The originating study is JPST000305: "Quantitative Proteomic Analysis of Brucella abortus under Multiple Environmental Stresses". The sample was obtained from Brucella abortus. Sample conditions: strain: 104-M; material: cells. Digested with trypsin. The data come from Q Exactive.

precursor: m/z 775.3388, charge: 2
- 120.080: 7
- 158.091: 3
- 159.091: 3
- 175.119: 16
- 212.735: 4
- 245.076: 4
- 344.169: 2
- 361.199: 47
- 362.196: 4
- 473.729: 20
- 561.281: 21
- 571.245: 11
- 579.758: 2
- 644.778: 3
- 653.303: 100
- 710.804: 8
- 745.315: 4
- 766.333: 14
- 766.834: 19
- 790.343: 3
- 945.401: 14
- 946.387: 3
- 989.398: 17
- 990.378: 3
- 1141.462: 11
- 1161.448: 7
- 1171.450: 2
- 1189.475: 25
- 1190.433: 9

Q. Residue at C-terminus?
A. R (arginine).

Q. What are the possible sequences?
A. {"EDFPDRNDAEWR": "almost certain"}

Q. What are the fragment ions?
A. 120.080 is Imm-F, 158.091 is y1-NH3, 159.091 is Imm-W, 175.119 is y1, 245.076 is b2, 344.169 is y2-NH3, 361.199 is y2, 473.729 is y7++, 561.281 is y4, 653.303 is y10++, 766.333 is prec-H2O++, 766.834 is prec-NH3++, 790.343 is y6, 989.398 is b8, 1189.475 is b10

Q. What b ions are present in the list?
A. b2, b8 and b10.

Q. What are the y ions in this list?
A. y1, y2, y4, y6, y7 and y10.

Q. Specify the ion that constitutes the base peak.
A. Peak at m/z 653.303, assigned y10++: the last 10 residues (FPDRNDAEWR), charge 2+.

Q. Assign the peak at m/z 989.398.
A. m/z 989.398 is b8: the first 8 residues (EDFPDRND), charge 1+.